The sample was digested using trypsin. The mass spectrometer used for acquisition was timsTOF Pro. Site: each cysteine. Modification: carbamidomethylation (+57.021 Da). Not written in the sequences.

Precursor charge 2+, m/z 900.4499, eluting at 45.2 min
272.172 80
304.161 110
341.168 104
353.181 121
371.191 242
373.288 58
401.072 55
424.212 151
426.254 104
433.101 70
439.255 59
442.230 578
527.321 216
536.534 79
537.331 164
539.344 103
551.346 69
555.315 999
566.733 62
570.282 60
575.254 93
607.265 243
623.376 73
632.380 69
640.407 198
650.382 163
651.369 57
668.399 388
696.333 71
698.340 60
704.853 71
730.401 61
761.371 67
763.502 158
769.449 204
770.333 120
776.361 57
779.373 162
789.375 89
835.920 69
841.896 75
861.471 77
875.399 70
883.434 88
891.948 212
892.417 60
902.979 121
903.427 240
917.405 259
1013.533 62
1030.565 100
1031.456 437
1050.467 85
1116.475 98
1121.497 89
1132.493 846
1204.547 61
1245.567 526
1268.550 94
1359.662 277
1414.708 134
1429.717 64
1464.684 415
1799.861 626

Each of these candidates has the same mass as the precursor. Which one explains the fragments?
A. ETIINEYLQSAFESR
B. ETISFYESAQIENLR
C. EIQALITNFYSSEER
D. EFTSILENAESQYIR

C: EIQALITNFYSSEER. Totals of matched b and y ions: 2 for A, 1 for B, 16 for C and 1 for D.

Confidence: secure, 99%
Annotated peaks:
304.161 y2
353.181 b3-H2O
371.191 b3
424.212 b4-H2O
442.230 b4
527.321 a5
555.315 b5
607.265 y5
640.407 a6
650.382 b6-H2O
651.369 b6-NH3
668.399 b6
769.449 b7
770.333 y6
779.373 y13++
835.920 y14++
891.948 precursor-NH3++
917.405 y7
1013.533 b9-NH3
1030.565 b9
1031.456 y8
1132.493 y9
1245.567 y10
1429.717 y12